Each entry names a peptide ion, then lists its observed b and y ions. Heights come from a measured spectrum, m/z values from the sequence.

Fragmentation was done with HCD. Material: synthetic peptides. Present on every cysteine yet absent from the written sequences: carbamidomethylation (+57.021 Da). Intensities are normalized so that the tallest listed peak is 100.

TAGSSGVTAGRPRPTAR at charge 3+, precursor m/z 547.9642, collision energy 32
945.475 1.00 = b11
770.919 18.01 = y16(2+)
735.400 100.00 = y15(2+)
734.387 6.00 = b16(2+)
706.889 15.00 = y14(2+)
698.868 3.00 = b15(2+)
697.410 1.00 = y6
663.373 18.99 = y13(2+)
619.857 15.00 = y12(2+)
591.347 3.00 = y11(2+)
541.812 13.00 = y10(2+)
491.289 2.00 = y9(2+)
455.770 2.00 = y8(2+)
444.257 3.00 = y4
349.209 5.00 = y6(2+)
317.146 3.00 = b4
230.114 9.00 = b3
175.119 5.00 = y1
173.092 25.00 = b2

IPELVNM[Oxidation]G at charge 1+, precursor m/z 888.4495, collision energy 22
813.417 64.99 = b7
775.365 40.99 = y7
678.313 9.00 = y6
666.382 45.00 = b6
552.339 100.00 = b5
549.270 29.00 = y5
453.271 32.01 = b4
436.186 17.00 = y4
340.187 16.00 = b3
337.118 29.00 = y3
223.075 3.00 = y2
211.144 5.00 = b2

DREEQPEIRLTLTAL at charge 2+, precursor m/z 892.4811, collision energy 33
1512.827 2.00 = y13
1383.784 3.00 = y12
1254.742 10.00 = y11
1126.683 26.00 = y10
1029.630 2.00 = y9
997.458 7.00 = b8
900.588 34.01 = y8
884.374 21.00 = b7
834.968 100.00 = y14(2+)
826.934 17.00 = b14(2+)
791.415 6.00 = b13(2+)
787.504 8.00 = y7
740.891 4.00 = b12(2+)
692.396 2.00 = y12(2+)
684.349 4.00 = b11(2+)
658.279 28.00 = b5
633.826 3.00 = b10(2+)
577.283 13.00 = b9(2+)
530.221 37.99 = b4
499.233 3.00 = b8(2+)
442.691 3.00 = b7(2+)
401.178 9.00 = b3
304.187 6.00 = y3
272.135 14.00 = b2
203.139 12.00 = y2
132.102 6.00 = y1

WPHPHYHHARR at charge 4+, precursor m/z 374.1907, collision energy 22
605.808 3.00 = y9(2+)
537.279 100.00 = y8(2+)
488.752 9.00 = y7(2+)
436.559 56.01 = y10(3+)
421.198 4.00 = b3
420.223 18.99 = y6(2+)
404.208 15.00 = y9(3+)
402.257 1.00 = y3
358.522 30.00 = y8(3+)
338.691 10.00 = y5(2+)
326.171 2.00 = y7(3+)
284.139 2.00 = b2
280.484 5.00 = y6(3+)
270.162 5.00 = y4(2+)
175.119 5.00 = y1

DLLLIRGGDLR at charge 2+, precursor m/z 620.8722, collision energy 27
1066.625 1.00 = b10
953.541 66.02 = b9
838.515 2.00 = b8
563.359 13.00 = y10(2+)
517.273 2.00 = y5
455.286 1.00 = b4
342.202 2.00 = b3
288.203 100.00 = y2
229.118 2.00 = b2
175.119 2.00 = y1

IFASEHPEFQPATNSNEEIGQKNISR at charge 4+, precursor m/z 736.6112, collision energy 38
1757.878 4.00 = y16
1660.825 2.00 = y15
1589.788 5.00 = y14
1488.740 7.00 = y13
1374.697 12.00 = y12
1287.665 12.00 = y11
1186.553 9.00 = b10
1173.622 16.00 = y10
1058.494 7.00 = b9
1044.580 27.00 = y9
915.537 41.99 = y8
911.426 6.00 = b8
879.442 12.00 = y16(2+)
871.416 5.00 = y23(3+)
830.916 4.00 = y15(2+)
802.453 100.00 = y7
795.398 8.00 = y14(2+)
782.383 2.00 = b7
745.432 12.00 = y6
744.874 5.00 = y13(2+)
687.852 8.00 = y12(2+)
685.330 18.01 = b6
644.336 4.00 = y11(2+)
642.306 2.00 = b11(2+)
617.373 31.01 = y5
587.315 4.00 = y10(2+)
548.271 3.00 = b5
522.793 4.00 = y9(2+)
489.278 45.00 = y4
458.272 10.00 = y8(2+)
456.217 2.00 = b8(2+)
401.730 10.00 = y7(2+)
375.235 18.99 = y3
332.197 5.00 = b3
309.190 2.00 = y5(2+)
262.151 32.01 = y2
261.160 42.99 = b2
175.119 25.00 = y1

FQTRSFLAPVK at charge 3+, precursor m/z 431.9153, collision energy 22
951.505 3.00 = b8
880.468 1.00 = b7
767.383 3.00 = b6
620.315 1.00 = b5
573.835 47.00 = y10(2+)
527.355 6.00 = y5
524.782 3.00 = b9(2+)
509.806 100.00 = y9(2+)
476.256 3.00 = b8(2+)
459.282 2.00 = y8(2+)
440.737 2.00 = b7(2+)
414.271 10.00 = y4
384.195 2.00 = b6(2+)
343.234 10.00 = y3
276.134 13.00 = b2
267.145 2.00 = b4(2+)
172.121 1.00 = y3(2+)
147.113 7.00 = y1

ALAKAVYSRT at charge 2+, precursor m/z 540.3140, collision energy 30
895.500 31.01 = y8
824.462 22.00 = y7
696.367 100.00 = y6
625.330 43.99 = y5
554.366 9.00 = b6
526.262 26.00 = y4
504.795 11.00 = y9(2+)
480.785 12.00 = b9(2+)
455.298 14.00 = b5
448.253 46.00 = y8(2+)
412.735 34.01 = y7(2+)
384.261 8.00 = b4
363.199 7.00 = y3
276.167 2.00 = y2
256.166 13.00 = b3
185.128 29.00 = b2
120.066 20.00 = y1

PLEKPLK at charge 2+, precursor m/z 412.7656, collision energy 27
727.471 89.99 = y6
678.419 29.00 = b6
614.387 100.00 = y5
485.345 28.00 = y4
468.282 30.00 = b4
364.239 8.00 = y6(2+)
357.250 79.98 = y3
340.187 22.00 = b3
260.197 4.00 = y2
211.144 50.98 = b2
147.113 56.01 = y1

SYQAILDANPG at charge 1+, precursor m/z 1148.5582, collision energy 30
862.430 6.00 = b8
791.393 7.00 = b7
676.366 7.00 = b6
586.283 2.00 = y6
563.282 36.01 = b5
450.198 100.00 = b4
379.161 43.99 = b3
287.135 3.00 = y3
251.103 9.00 = b2
173.092 13.00 = y2

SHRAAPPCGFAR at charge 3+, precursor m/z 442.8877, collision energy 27
804.382 11.00 = y7
707.329 77.98 = y6
620.326 5.00 = b6
610.277 46.00 = y5
551.782 15.00 = y10(2+)
523.274 93.99 = b5
467.719 3.00 = b9(2+)
452.236 6.00 = b4
450.246 48.00 = y4
439.208 8.00 = b8(2+)
402.695 73.00 = y7(2+)
393.224 6.00 = y3
381.199 3.00 = b3
359.193 25.00 = b7(2+)
354.168 15.00 = y6(2+)
310.667 100.00 = b6(2+)
262.140 37.99 = b5(2+)
246.156 4.00 = y2
226.622 3.00 = b4(2+)
225.098 4.00 = b2
191.103 2.00 = b3(2+)
175.119 5.00 = y1